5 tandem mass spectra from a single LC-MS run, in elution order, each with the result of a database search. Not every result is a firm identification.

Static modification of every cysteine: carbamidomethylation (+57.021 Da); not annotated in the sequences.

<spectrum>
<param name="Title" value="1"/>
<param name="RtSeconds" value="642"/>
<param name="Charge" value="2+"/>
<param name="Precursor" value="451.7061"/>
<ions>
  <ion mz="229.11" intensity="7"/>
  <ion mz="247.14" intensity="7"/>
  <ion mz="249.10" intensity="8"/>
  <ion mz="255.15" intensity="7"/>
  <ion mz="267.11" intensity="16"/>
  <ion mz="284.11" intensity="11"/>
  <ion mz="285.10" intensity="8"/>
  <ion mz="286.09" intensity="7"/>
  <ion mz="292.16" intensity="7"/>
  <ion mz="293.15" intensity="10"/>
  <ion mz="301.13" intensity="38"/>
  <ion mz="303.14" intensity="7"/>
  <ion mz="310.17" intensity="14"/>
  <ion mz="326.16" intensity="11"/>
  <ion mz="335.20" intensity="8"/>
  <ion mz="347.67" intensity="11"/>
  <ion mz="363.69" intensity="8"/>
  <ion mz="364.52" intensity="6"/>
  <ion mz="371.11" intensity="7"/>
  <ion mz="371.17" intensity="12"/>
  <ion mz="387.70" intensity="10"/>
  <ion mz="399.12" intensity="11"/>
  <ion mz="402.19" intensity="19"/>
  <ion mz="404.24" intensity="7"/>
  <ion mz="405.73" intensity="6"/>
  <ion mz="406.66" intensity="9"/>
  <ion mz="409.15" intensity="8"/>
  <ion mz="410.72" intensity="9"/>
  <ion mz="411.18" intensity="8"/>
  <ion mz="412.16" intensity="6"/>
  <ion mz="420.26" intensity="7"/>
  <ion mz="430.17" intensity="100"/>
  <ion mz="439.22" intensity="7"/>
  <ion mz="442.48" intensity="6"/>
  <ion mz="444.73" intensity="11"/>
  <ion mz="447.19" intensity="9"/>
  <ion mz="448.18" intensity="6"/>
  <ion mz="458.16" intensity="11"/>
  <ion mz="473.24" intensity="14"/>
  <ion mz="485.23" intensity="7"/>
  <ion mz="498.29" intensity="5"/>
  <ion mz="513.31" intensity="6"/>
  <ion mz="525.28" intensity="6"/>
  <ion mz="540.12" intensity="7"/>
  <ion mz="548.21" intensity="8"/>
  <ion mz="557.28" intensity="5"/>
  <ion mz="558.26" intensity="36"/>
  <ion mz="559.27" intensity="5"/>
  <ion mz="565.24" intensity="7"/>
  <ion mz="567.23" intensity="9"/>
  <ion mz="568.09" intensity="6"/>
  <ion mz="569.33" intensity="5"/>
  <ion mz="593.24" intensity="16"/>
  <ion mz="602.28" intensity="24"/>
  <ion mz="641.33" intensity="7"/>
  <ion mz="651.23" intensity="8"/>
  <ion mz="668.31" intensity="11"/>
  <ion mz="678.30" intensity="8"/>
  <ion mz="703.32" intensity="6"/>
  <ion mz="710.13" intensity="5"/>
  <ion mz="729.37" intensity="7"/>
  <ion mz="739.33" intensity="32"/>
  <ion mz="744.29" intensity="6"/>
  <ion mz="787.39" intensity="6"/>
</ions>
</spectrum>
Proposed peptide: NEWPNDK [0.35]
Peak annotations: 473.24 -> y4, 430.17 -> b3, 412.16 -> b3-H2O

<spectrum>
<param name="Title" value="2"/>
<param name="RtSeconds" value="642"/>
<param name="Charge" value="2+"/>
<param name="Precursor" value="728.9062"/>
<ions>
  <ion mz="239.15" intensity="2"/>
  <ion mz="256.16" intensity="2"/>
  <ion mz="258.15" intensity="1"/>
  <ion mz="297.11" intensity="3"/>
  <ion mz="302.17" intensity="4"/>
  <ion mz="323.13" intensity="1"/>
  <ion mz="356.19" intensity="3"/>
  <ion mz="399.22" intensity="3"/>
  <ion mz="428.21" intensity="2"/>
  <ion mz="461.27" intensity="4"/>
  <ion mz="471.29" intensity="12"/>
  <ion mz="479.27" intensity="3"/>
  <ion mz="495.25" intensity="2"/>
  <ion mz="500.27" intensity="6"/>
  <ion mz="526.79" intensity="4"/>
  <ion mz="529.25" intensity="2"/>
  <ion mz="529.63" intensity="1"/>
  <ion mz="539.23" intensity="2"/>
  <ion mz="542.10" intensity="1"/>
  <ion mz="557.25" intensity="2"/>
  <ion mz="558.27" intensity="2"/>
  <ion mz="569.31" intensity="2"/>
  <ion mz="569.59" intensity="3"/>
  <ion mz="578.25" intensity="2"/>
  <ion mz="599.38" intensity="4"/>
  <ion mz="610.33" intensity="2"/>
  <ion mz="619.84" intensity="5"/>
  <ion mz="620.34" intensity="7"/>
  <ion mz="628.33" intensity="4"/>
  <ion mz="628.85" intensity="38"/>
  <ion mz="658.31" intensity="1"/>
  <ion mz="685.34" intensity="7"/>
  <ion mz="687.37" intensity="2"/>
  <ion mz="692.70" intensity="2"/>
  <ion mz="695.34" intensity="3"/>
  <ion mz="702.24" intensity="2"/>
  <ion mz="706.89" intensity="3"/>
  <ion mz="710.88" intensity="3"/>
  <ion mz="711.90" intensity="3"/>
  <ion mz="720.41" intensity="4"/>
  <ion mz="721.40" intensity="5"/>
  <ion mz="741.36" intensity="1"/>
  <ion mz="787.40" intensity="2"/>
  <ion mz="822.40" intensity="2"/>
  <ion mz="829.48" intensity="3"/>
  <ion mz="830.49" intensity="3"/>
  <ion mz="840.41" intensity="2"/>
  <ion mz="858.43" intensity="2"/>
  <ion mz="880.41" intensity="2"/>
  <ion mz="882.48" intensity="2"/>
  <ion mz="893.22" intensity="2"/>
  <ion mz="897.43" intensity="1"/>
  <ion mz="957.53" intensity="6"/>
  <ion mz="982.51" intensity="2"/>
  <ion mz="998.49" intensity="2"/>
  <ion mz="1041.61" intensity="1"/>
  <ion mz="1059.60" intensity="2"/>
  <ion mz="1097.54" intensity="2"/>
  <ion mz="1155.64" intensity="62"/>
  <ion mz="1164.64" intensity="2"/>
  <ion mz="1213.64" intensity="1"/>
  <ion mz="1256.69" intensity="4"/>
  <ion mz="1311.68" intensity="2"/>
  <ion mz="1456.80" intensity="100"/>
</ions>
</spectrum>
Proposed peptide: TVTPTQTEKPVQK [0.99]
Mods: none; Precursor error: +3.1 ppm; Species: Flavobacterium johnsoniae
Peak annotations: 471.29 -> y4, 599.38 -> y5, 829.48 -> y7, 957.53 -> y8, 479.27 -> y8++, 1155.64 -> y10, 1256.69 -> y11, 628.85 -> y11++, 302.17 -> b3, 399.22 -> b4, 500.27 -> b5, 628.33 -> b6, 858.43 -> b8, 258.15 -> y2-NH3, 569.31 -> y10-H2O++, 619.84 -> y11-H2O++, 620.34 -> y11-NH3++, 840.41 -> b8-H2O, 1164.64 -> b11-H2O, 1456.80 -> prec, 557.25 -> int PTQTE

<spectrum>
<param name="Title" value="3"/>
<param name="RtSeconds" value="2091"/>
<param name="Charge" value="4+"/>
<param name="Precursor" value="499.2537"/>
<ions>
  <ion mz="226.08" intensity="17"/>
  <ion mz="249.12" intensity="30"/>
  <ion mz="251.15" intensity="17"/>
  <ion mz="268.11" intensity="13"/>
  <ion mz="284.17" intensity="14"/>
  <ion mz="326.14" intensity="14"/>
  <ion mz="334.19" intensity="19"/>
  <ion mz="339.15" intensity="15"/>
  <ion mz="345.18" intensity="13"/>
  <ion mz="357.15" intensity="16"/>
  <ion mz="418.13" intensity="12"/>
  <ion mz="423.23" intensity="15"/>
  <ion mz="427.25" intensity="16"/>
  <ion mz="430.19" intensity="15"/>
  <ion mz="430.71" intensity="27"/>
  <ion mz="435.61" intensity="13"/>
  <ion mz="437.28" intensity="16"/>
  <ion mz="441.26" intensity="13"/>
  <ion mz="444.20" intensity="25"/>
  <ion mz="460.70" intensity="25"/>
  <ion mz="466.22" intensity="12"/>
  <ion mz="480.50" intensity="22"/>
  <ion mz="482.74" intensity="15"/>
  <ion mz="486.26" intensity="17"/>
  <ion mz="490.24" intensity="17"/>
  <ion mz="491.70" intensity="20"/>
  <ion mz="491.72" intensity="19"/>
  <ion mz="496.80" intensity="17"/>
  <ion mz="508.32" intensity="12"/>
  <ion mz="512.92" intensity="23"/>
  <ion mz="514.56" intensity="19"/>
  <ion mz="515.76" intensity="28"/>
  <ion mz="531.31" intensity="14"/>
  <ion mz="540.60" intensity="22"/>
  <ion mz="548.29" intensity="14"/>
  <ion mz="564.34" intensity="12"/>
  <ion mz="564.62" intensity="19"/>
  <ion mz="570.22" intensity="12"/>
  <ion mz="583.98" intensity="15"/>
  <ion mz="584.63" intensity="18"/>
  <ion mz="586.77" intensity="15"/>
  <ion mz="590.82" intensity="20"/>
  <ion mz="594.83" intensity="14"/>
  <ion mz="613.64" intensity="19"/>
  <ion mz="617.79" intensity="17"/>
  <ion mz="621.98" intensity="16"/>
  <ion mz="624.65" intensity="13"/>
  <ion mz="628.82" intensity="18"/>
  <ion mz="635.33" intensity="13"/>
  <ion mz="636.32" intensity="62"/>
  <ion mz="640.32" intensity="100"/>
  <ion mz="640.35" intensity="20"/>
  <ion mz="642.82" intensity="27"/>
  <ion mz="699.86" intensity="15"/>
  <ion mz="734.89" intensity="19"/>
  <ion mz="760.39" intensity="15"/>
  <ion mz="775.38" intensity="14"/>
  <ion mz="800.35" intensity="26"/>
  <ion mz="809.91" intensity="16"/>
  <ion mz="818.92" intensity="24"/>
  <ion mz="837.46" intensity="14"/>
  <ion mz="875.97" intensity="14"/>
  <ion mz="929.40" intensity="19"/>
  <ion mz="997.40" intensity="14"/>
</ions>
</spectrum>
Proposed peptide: SSALTHILKNECPVCHK [0.90]
Mods: only the fixed ones; Precursor error: -0.8 ppm; Species: Flavobacterium johnsoniae
Peak annotations: 284.17 -> y2, 444.20 -> y3, 640.32 -> y5, 800.35 -> y6, 929.40 -> y7, 642.82 -> y10++, 636.32 -> y16+++, 809.91 -> y13-NH3++, 423.23 -> int ALTH

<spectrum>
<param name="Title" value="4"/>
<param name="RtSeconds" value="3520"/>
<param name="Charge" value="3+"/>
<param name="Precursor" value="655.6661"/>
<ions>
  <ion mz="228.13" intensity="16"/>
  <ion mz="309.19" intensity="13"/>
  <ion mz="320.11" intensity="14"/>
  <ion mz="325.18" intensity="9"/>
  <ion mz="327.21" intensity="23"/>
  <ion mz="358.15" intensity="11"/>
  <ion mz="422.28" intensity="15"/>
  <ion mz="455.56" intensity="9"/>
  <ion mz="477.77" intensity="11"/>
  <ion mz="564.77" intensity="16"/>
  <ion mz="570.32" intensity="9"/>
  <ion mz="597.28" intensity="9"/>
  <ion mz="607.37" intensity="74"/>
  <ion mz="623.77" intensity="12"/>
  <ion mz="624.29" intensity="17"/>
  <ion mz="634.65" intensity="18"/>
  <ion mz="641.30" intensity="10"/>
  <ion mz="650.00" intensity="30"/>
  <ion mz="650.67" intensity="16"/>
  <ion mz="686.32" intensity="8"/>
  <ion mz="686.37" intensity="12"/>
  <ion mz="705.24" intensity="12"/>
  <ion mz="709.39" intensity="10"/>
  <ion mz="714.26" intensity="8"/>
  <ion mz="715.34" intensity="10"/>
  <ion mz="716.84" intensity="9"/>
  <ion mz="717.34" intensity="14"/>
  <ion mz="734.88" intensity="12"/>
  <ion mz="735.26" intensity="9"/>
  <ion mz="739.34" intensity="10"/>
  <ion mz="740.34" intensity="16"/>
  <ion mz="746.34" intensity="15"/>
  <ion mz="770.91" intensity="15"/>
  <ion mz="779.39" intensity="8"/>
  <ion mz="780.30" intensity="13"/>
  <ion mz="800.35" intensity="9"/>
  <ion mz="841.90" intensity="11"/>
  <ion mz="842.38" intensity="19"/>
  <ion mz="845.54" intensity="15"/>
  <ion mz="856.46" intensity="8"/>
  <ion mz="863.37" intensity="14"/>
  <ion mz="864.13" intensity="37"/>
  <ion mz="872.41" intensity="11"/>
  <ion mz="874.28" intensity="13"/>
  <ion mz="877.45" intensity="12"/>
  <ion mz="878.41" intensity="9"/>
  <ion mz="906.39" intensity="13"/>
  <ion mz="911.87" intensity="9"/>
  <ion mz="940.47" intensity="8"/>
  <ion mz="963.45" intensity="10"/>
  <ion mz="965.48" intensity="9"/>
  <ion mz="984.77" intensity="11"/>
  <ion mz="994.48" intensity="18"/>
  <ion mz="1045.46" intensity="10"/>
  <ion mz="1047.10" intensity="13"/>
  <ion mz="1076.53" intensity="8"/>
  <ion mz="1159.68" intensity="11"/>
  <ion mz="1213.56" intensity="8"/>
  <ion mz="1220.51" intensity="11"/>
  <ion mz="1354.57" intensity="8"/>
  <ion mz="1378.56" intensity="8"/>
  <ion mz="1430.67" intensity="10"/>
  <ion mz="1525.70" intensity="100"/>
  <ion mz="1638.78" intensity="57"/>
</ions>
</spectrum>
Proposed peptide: QVVLPGDFSDDGQPVHVR [0.90]
Mods: none; Precursor error: +0.7 ppm; Species: Flavobacterium johnsoniae
Peak annotations: 607.37 -> y5, 686.32 -> y12++, 1525.70 -> y14, 1638.78 -> y15, 228.13 -> b2, 327.21 -> b3, 709.39 -> b7, 856.46 -> b8, 309.19 -> b3-H2O, 422.28 -> b4-H2O, 1213.56 -> b12-NH3, 650.00 -> prec-NH3+++

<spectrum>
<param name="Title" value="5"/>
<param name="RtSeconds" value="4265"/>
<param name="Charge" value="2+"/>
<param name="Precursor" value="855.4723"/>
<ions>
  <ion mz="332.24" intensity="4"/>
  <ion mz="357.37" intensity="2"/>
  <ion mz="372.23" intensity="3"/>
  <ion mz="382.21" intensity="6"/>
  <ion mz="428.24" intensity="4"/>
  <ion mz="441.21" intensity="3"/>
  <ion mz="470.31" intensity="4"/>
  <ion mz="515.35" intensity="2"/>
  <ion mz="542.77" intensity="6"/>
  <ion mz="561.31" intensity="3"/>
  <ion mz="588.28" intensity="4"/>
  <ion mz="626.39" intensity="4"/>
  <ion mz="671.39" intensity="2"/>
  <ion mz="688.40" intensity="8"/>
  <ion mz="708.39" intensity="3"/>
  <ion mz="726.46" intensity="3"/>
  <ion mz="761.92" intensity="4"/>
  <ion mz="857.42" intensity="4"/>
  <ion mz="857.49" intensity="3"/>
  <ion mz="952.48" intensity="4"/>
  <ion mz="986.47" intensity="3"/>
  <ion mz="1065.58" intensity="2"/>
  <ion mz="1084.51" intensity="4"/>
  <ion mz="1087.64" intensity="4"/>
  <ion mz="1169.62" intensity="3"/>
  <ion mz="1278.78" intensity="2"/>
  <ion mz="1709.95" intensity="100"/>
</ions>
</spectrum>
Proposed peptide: GLKEIFGKEFETIAK [0.90]
Mods: none; Precursor error: -5.8 ppm
Peak annotations: 708.39 -> y6, 1169.62 -> y10, 428.24 -> b4, 688.40 -> b6, 761.92 -> y13-NH3++, 1709.95 -> prec

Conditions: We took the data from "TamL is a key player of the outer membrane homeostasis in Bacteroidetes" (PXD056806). Species of origin: Flavobacterium johnsoniae. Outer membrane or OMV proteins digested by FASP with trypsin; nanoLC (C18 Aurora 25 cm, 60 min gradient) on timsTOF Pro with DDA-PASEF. Recorded for this sample: medium: CYE medium. The proteins had been digested by trypsin. Source instrument: timsTOF Pro.